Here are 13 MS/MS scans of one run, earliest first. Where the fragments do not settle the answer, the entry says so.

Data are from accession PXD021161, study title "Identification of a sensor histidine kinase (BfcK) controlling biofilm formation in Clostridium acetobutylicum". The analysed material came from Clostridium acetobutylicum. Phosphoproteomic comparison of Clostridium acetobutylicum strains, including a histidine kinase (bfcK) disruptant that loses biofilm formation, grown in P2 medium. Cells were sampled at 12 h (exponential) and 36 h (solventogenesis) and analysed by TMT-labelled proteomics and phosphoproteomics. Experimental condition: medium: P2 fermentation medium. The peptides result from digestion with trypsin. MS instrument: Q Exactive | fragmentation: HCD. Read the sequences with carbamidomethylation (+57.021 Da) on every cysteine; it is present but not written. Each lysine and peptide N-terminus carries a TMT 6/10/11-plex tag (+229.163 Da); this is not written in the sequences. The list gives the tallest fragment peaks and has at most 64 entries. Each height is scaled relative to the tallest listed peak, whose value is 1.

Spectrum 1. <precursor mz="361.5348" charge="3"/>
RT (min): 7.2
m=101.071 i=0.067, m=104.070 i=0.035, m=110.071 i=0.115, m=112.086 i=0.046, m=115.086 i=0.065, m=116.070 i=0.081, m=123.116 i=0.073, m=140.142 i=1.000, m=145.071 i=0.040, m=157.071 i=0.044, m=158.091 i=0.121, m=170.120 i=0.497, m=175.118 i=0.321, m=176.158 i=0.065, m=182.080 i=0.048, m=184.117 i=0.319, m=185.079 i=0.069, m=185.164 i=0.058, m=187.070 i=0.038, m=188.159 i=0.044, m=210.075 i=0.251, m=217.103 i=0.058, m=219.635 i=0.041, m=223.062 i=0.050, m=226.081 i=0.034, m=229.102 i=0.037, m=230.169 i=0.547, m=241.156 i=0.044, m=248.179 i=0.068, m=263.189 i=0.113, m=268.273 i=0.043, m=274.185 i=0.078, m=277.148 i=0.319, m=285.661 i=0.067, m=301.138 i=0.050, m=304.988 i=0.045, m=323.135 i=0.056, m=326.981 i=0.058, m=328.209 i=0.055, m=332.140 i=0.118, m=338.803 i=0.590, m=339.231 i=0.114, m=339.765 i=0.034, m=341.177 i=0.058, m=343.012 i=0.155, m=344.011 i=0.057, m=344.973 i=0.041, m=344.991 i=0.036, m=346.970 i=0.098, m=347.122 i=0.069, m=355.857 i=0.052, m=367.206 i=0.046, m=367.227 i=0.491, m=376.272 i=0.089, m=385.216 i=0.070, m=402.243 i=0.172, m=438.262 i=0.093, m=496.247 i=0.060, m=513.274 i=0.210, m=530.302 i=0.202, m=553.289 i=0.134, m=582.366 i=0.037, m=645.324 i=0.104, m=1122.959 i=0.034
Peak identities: 101.071 (immonium Q) | 110.071 (immonium H) | 112.086 (immonium R-17) | 158.091 (y1-17) | 175.118 (y1) | 184.117 (b1(2+)) | 219.635 (b2(2+)) | 230.169 (intact tag) | 274.185 (y2) | 277.148 (b3(2+)) | 339.231 (a1) | 341.177 (b4(2+)) | 355.857 (precursor-17(3+)) | 367.227 (b1) | 385.216 (y3-17) | 402.243 (y3) | 438.262 (b2) | 513.274 (y4-17) | 530.302 (y4) | 553.289 (b3) | 645.324 (y5)
Candidate: HADQQVR
Match confidence: 95%
Modified residues: only the fixed ones; Calculated mass: 1081.5831 Da; Protein: Large ribosomal subunit protein uL1 (rplA, Q97EG6); Protein positions: 51-57; Residues whose order the peaks leave open: none

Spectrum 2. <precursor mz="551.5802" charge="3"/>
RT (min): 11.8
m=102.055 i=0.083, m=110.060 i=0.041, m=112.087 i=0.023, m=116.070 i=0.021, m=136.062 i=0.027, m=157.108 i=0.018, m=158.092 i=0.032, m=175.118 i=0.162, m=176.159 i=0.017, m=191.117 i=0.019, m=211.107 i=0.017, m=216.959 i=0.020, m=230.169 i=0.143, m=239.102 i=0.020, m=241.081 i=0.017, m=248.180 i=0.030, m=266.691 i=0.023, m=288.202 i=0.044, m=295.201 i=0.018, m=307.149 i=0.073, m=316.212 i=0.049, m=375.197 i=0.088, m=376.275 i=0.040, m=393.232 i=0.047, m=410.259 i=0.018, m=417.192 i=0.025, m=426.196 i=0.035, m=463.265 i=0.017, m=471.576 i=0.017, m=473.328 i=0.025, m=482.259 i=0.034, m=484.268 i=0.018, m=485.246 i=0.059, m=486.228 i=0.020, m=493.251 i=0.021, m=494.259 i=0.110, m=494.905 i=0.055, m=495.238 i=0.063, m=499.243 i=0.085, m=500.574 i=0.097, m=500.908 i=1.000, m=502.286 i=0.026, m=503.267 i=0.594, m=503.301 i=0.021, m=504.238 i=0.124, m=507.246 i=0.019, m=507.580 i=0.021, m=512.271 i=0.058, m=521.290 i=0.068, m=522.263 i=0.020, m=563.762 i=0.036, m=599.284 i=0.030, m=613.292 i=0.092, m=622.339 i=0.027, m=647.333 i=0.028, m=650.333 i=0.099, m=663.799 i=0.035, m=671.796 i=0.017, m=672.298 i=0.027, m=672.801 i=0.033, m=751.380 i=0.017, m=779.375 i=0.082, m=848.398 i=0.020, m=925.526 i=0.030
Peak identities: none
Candidate: no confident match

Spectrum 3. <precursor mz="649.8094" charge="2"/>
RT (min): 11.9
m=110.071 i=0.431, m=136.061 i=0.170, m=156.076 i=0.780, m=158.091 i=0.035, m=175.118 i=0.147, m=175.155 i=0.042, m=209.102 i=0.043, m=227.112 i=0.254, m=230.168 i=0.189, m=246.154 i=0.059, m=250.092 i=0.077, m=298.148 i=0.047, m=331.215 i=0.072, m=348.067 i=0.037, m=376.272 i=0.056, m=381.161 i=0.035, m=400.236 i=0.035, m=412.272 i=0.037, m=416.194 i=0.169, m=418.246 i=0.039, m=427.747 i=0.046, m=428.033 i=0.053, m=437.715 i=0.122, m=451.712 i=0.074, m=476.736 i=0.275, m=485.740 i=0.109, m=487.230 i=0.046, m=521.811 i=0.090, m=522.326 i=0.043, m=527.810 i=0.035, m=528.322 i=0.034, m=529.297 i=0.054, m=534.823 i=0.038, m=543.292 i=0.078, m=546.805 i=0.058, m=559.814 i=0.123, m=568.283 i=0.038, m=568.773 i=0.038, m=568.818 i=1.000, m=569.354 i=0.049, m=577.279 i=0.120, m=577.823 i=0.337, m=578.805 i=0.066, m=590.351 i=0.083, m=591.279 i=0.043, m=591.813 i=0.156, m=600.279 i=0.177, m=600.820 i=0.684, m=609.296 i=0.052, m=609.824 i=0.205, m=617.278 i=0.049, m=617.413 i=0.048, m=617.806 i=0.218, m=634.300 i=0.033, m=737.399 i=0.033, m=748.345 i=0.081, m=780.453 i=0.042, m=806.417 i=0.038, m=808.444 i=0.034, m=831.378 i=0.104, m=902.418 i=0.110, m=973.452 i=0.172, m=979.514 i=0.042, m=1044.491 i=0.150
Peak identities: 110.071 (immonium H) | 158.091 (y1-17) | 175.118 (y1) | 230.168 (intact tag) | 246.154 (y2) | 331.215 (b1) | 400.236 (b2-18) | 418.246 (b2) | 600.820 (precursor-98(2+)) | 617.806 (precursor-64(2+)) | 808.444 (b6-98)
Candidate: TSHS[+79.9663]AIM[+15.9949]AR
Match confidence: 75%
Could also be: TS[+79.9663]HSAIM[+15.9949]AR 20%
Protein: Phosphoenolpyruvate-protein phosphotransferase (CA_C3087, Q97EM3); Protein positions: 186-194

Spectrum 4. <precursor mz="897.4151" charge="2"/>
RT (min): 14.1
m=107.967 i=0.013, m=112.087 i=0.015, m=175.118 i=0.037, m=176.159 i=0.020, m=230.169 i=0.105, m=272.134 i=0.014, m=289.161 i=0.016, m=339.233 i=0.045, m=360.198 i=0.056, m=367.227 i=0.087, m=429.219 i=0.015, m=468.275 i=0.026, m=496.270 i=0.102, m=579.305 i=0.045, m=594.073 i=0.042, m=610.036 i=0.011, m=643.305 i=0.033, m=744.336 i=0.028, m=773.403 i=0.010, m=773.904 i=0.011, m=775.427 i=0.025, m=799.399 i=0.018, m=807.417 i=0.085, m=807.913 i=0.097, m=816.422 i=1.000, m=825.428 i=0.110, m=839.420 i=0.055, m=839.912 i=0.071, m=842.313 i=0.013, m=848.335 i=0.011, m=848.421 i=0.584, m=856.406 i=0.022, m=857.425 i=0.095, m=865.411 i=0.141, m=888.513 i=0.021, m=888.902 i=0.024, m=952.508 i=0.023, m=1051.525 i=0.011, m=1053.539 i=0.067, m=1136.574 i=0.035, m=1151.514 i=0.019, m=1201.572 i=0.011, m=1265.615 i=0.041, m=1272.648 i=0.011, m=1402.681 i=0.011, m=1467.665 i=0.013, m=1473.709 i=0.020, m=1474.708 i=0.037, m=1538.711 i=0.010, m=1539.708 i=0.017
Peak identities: 112.087 (immonium R-17) | 175.118 (y1) | 230.169 (intact tag) | 272.134 (y2-17) | 289.161 (y2) | 339.233 (a1) | 360.198 (y3) | 367.227 (b1) | 429.219 (y4-98) | 468.275 (a2) | 496.270 (b2) | 579.305 (b3-64) | 643.305 (b3) | 744.336 (y7-98) | 775.427 (b5-64) | 839.420 (b5) | 842.313 (y7) | 848.421 (precursor-98(2+)) | 857.425 (y8-98) | 865.411 (precursor-64(2+)) | 888.513 (b6-64) | 888.902 (precursor-17(2+)) | 952.508 (b6) | 1053.539 (y10-98) | 1151.514 (y10)
Candidate: HEM[+15.9949]PVISNNS[+79.9663]ANR
Match confidence: 55%
Could also be: HEM[+15.9949]PVIS[+79.9663]NNSANR 45%
Protein: Aspartate-semialdehyde dehydrogenase (asd, Q97N16); Protein positions: 105-117

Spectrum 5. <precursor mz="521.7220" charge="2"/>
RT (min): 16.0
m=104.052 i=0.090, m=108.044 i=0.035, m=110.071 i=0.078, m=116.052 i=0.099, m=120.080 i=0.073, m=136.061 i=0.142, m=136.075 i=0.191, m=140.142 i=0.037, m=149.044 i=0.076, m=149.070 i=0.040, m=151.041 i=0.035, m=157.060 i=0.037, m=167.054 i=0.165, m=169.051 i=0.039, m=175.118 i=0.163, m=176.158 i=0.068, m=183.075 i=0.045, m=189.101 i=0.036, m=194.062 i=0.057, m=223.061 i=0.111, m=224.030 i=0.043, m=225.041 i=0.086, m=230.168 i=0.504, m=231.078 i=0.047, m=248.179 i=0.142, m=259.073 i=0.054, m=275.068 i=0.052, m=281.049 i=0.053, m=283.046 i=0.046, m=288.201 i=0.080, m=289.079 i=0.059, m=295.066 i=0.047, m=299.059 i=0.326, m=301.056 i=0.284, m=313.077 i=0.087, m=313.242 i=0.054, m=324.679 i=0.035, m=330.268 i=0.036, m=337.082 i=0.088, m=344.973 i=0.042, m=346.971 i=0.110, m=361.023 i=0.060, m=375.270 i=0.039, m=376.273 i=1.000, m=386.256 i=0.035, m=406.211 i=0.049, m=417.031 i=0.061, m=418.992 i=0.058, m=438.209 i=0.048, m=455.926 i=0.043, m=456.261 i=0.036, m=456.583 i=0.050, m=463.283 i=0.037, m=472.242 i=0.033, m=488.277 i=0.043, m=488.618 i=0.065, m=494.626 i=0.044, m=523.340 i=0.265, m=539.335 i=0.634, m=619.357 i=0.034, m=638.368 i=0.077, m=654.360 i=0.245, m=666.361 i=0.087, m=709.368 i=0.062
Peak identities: none
Candidate: unknown

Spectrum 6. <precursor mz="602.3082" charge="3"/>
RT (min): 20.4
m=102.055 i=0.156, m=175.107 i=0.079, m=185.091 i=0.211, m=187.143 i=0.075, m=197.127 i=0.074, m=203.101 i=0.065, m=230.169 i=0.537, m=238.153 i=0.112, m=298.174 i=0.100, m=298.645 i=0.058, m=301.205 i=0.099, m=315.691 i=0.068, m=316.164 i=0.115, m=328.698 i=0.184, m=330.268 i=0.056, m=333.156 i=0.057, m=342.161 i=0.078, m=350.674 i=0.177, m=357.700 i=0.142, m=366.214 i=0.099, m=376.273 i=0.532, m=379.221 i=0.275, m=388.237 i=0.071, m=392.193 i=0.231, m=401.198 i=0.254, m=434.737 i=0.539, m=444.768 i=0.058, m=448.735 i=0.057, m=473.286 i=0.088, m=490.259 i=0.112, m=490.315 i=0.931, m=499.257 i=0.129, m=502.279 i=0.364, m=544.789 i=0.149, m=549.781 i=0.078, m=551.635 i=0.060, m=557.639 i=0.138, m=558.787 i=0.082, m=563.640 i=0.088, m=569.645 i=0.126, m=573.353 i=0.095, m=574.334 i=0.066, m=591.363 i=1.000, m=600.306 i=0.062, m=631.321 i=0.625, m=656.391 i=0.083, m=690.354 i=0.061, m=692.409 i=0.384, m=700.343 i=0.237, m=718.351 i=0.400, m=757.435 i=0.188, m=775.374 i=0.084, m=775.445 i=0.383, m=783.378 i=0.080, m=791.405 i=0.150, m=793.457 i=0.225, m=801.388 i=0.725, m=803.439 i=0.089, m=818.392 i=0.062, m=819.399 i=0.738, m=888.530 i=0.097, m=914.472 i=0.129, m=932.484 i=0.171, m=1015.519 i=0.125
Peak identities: 102.055 (immonium E) | 175.107 (TT-28 internal) | 185.091 (TT-18 internal) | 203.101 (TT internal) | 230.169 (intact tag) | 301.205 (b1) | 376.273 (y1) | 388.237 (b2) | 444.768 (y6-98(2+)) | 473.286 (y2-17) | 490.315 (y2) | 502.279 (b3) | 569.645 (precursor-98(3+)) | 573.353 (y3-18) | 574.334 (y3-17) | 591.363 (y3) | 631.321 (b4) | 690.354 (a5) | 692.409 (y4) | 700.343 (b5-18) | 718.351 (b5) | 775.445 (y5-98) | 791.405 (a6) | 801.388 (b6-18) | 819.399 (b6) | 888.530 (y6-98) | 914.472 (b7-18) | 932.484 (b7) | 1015.519 (b8-98)
Candidate: ASNESTIT[+79.9663]TTNK
Match confidence: 90%
Modified residues: phosphorylation on T8; Calculated mass: 1803.9021 Da; Protein: Probable serine/threonine-protein kinase CA_C1728 (CA_C1728, Q97IC2); Protein positions: 157-168; Residues whose order the peaks leave open: none

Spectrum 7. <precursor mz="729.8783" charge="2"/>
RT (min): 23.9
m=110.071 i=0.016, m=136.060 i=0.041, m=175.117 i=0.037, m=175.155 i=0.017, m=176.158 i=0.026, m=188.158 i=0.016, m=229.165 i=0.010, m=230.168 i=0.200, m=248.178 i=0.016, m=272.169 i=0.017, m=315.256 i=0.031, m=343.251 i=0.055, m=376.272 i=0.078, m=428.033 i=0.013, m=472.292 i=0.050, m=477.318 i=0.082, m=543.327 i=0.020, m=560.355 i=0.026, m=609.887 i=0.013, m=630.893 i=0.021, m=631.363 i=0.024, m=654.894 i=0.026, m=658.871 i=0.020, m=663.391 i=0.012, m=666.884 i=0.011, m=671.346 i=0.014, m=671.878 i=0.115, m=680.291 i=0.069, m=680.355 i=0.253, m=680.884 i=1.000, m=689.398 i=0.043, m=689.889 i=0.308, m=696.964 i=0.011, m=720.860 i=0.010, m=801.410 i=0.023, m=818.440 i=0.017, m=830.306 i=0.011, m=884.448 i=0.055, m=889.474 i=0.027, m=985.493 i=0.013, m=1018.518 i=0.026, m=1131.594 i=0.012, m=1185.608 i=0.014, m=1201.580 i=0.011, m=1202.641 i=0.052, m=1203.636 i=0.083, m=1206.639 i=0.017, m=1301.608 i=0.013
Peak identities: 230.168 (intact tag) | 315.256 (a1) | 343.251 (b1) | 376.272 (y1) | 472.292 (b2) | 477.318 (y2) | 543.327 (b3) | 560.355 (y3-98) | 680.884 (precursor-98(2+)) | 689.398 (y4-98) | 720.860 (precursor-18(2+)) | 801.410 (b5) | 818.440 (y5-98) | 884.448 (b6-98) | 889.474 (y6-98) | 985.493 (b7-98) | 1018.518 (y7-98)
Candidate: LEAEET[+79.9663]TK
Match confidence: 99%
Modified residues: phosphorylation on T6; Calculated mass: 1457.7420 Da; Protein: Co-chaperonin GroES (groES, P30719); Protein positions: 15-22; Residues whose order the peaks leave open: none

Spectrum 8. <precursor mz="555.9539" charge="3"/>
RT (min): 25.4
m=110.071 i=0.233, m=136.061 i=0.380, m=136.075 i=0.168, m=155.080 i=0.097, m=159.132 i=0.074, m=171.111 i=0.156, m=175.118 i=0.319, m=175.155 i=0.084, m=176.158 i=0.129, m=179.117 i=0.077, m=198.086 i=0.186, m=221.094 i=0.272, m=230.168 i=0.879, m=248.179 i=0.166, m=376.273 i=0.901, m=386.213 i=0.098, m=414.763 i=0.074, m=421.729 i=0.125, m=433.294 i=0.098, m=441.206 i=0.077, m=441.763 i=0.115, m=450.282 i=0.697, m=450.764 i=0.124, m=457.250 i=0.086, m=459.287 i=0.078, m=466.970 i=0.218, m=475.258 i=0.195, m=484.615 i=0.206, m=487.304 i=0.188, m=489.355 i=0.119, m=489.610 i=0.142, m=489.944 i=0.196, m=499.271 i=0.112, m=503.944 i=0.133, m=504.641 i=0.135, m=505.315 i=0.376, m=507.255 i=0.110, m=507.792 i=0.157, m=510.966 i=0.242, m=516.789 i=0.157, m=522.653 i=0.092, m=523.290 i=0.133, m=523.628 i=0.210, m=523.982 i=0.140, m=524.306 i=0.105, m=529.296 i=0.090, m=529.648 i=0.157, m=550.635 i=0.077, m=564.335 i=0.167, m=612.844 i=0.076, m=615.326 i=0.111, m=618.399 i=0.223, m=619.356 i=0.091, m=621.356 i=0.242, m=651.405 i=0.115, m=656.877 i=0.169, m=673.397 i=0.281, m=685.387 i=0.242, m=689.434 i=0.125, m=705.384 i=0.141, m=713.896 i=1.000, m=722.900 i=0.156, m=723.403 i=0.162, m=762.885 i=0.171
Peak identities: none
Candidate: no confident match

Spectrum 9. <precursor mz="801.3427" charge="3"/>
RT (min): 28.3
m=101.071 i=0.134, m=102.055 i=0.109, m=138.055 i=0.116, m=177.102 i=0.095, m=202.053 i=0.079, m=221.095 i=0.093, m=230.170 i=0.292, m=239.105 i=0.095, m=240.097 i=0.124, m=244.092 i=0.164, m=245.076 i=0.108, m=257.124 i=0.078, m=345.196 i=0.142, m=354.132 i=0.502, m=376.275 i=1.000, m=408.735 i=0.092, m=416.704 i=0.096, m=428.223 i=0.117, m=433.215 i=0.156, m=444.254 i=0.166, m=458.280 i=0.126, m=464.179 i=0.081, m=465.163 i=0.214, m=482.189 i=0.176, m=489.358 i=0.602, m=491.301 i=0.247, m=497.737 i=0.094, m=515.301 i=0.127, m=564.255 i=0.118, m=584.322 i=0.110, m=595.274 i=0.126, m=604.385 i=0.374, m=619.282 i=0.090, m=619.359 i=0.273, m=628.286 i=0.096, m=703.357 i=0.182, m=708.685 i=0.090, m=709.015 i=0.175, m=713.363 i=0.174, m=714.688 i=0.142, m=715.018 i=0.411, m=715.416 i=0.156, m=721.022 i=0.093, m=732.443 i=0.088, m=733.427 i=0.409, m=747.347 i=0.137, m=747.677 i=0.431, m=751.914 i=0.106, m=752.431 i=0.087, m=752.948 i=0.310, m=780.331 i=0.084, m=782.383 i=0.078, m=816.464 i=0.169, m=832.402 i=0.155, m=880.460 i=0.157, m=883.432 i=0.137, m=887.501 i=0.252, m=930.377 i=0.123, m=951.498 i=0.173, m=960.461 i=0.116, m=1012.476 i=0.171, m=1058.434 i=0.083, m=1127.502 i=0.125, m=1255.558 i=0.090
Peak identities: 101.071 (immonium Q) | 102.055 (immonium E) | 230.170 (intact tag) | 345.196 (b1) | 376.275 (y1) | 458.280 (b2) | 489.358 (y2) | 515.301 (b3) | 584.322 (b4-98) | 604.385 (y3) | 713.363 (b5-98) | 715.416 (y4-18) | 733.427 (y4) | 747.347 (y11-98(2+)) | 816.464 (y5-64) | 880.460 (y5) | 887.501 (y6-64) | 951.498 (y6)
Candidate: DIGS[+79.9663]ES[+79.9663]TEDQAM[+15.9949]EDIK
Match confidence: 50%
Could also be: DIGS[+79.9663]EST[+79.9663]EDQAM[+15.9949]EDIK 40%; DIGSES[+79.9663]T[+79.9663]EDQAM[+15.9949]EDIK 10%
Protein: Alpha-S1-casein (CSN1S1, P02662); Protein positions: 58-73

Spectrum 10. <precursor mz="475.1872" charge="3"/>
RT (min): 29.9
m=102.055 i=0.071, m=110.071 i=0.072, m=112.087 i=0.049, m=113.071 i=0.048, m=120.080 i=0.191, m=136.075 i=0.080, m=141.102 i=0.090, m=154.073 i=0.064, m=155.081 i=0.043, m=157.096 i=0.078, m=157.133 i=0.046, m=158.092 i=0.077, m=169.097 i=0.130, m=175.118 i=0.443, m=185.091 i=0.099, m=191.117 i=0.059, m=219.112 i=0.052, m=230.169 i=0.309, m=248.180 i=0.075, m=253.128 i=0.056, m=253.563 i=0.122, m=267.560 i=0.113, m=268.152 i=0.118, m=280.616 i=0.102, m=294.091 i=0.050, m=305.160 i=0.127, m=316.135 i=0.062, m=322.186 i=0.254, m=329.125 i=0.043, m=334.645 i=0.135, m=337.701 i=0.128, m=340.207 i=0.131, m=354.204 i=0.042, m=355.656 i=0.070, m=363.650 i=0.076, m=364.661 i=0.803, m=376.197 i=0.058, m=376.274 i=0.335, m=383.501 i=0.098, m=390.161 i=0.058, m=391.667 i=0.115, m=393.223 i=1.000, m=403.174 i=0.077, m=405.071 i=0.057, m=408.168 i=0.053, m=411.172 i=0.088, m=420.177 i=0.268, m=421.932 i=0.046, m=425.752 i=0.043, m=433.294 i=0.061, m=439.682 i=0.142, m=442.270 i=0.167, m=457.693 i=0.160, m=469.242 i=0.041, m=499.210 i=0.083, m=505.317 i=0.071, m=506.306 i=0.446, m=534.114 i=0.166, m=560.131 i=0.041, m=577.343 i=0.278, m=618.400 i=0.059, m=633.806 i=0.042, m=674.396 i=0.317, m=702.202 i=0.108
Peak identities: none
Candidate: no peptide assigned

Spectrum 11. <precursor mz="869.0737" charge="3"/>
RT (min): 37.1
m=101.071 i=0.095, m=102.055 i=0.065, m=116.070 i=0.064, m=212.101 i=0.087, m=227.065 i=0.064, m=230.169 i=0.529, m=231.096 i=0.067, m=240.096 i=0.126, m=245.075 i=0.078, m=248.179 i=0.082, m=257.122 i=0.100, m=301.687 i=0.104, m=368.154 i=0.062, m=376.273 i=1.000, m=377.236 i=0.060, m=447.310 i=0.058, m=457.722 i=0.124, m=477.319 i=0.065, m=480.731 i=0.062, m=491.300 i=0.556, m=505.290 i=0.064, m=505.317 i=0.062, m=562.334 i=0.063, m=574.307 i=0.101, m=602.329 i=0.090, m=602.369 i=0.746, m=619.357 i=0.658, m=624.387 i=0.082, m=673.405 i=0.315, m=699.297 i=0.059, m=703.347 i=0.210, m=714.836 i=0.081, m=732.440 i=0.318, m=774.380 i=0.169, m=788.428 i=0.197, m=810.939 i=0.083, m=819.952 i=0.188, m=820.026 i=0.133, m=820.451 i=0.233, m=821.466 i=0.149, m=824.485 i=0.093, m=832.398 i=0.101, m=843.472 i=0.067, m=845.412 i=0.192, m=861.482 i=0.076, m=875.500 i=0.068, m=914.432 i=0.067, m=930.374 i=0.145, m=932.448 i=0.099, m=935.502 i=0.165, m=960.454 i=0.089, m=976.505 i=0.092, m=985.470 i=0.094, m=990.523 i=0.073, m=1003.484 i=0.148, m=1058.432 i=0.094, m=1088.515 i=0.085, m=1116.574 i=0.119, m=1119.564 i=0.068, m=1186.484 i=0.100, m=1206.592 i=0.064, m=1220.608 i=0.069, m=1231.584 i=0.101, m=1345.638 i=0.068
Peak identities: 101.071 (immonium Q) | 102.055 (immonium E) | 230.169 (intact tag) | 301.687 (y3(2+)) | 376.273 (y1) | 505.317 (y2) | 574.307 (b3) | 602.369 (y3) | 673.405 (y4) | 703.347 (b4) | 774.380 (b5) | 788.428 (y5) | 845.412 (b6) | 914.432 (b7-18) | 932.448 (b7) | 935.502 (y6) | 985.470 (b8-18) | 1003.484 (b8) | 1116.574 (b9) | 1231.584 (b10) | 1345.638 (b11)
Candidate: SEQEAASALDNT[+79.9663]GSFDAPEK
Match confidence: 60%
Could also be: SEQEAASALDNTGS[+79.9663]FDAPEK 35%
Protein: Cell division protein FtsZ (ftsZ, Q97IE9); Protein positions: 338-357

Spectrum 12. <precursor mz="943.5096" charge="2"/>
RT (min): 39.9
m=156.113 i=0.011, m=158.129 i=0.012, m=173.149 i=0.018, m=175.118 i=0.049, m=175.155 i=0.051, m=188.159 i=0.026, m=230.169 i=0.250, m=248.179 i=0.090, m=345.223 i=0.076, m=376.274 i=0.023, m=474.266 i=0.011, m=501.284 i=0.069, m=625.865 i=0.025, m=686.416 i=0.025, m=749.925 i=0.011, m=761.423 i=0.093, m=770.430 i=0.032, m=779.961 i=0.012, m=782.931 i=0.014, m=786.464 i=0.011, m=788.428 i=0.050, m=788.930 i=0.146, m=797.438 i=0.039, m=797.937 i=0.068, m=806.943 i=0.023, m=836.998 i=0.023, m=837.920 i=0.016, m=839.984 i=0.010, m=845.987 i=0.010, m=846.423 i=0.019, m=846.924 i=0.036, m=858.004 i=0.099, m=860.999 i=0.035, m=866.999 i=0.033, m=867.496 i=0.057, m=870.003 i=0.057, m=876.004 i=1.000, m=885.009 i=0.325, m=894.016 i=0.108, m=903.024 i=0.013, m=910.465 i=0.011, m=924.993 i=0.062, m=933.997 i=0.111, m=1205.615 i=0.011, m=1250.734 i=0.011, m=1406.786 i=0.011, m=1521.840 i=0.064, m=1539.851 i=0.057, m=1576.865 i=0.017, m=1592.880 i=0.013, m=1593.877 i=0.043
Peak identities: none
Candidate: not identified

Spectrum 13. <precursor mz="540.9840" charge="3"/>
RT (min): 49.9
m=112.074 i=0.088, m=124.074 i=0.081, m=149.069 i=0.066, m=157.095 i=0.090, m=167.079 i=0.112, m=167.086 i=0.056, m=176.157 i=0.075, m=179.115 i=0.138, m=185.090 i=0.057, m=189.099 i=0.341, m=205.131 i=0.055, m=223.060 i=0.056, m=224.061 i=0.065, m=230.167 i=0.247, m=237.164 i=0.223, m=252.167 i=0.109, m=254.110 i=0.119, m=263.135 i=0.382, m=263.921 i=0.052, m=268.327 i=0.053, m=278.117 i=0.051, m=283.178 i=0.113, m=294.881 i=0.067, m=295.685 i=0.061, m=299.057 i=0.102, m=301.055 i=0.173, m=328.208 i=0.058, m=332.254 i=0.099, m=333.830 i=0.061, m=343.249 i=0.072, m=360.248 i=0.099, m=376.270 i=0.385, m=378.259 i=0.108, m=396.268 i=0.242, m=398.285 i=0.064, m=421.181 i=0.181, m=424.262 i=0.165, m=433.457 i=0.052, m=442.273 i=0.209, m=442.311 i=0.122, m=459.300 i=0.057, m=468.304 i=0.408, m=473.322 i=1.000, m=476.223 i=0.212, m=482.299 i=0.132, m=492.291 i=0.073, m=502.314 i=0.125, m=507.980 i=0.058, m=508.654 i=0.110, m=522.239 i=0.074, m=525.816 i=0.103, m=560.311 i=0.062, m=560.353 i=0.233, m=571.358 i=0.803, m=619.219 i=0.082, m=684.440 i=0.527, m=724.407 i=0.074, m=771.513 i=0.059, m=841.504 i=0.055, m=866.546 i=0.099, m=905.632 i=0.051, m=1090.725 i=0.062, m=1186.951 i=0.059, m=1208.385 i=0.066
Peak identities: 230.167 (intact tag) | 237.164 (y2(2+)) | 343.249 (b1) | 376.270 (y1) | 473.322 (y2) | 560.353 (y3) | 571.358 (b3) | 684.440 (b4) | 866.546 (b6-98)
Candidate: LIDIIS[+79.9663]PSPK
Match confidence: 98%
Modified residues: phosphorylation on S6; Calculated mass: 1619.9305 Da; Protein: Small ribosomal subunit protein uS10 (rpsJ, Q97EH7); Protein positions: 73-82; Residues whose order the peaks leave open: I2-D3, I5-P7